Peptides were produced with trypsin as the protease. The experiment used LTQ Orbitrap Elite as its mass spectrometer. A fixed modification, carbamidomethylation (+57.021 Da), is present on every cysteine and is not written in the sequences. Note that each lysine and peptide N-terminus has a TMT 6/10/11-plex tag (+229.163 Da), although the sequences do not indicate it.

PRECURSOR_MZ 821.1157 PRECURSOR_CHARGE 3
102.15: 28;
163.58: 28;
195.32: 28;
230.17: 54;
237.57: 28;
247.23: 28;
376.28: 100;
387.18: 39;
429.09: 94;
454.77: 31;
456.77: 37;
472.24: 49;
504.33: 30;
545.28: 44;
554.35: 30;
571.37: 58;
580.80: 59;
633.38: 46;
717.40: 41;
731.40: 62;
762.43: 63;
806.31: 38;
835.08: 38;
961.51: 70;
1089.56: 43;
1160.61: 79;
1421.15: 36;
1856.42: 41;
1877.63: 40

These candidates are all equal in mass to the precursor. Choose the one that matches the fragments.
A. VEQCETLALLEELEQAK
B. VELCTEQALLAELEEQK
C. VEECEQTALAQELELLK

The peptide is VELCTEQALLAELEEQK (B).

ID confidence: 0.99
Matched peaks:
376.28 → y1
504.33 → y2
633.38 → y3
762.43 → y4
571.37 → b3
731.40 → b4
961.51 → b6
1089.56 → b7
1160.61 → b8
230.17 → tag ion